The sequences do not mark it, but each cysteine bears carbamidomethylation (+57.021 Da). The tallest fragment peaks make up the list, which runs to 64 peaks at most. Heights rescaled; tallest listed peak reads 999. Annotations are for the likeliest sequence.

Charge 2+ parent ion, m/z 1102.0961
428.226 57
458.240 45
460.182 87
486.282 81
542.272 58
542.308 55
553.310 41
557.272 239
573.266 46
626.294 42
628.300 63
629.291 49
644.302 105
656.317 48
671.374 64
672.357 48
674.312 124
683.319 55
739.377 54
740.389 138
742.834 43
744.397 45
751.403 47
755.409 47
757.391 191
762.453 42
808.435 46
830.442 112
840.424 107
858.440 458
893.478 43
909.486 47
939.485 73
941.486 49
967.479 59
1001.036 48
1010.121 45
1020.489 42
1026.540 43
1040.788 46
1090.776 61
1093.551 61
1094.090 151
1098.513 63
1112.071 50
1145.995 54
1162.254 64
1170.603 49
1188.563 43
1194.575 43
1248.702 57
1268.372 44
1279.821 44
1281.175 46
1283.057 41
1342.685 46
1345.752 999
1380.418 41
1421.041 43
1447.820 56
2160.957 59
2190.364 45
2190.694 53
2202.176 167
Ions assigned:
1345.752 → y13
858.440 → b8
557.272 → b5
757.391 → b7
830.442 → a8
840.424 → b8-H2O
644.302 → b6
460.182 → internal WGES
939.485 → y9
428.226 → b4
1248.702 → y12
739.377 → b7-H2O
1001.036 → y19-H2O++
751.403 → y7
626.294 → b6-H2O
Interpretation: AIWGESLTPPVLTSFTTGGLR
Confidence in the match: probable, 90%
Modified residues: none
Calculated monoisotopic mass: 2202.1685 Da
Error: +4.2 ppm
Explained intensity: 49%
Cleavages seen: 8 of 20
Neutral mass: 2202.178 Da

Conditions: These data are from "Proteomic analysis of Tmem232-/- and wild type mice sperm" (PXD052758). Sample species: Mus musculus. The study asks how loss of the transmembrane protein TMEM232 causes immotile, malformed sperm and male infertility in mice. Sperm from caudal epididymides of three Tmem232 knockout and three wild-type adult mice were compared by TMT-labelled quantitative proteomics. Recorded for this sample: material: sperm from caudal epididymis; time: 8 weeks old; multiplexed genotypes: Tmem232 knockout and wild type. Cleaved with trypsin. The spectra were recorded on timsTOF Pro. Fragments with a clear isotope pattern were recalculated as singly charged ions.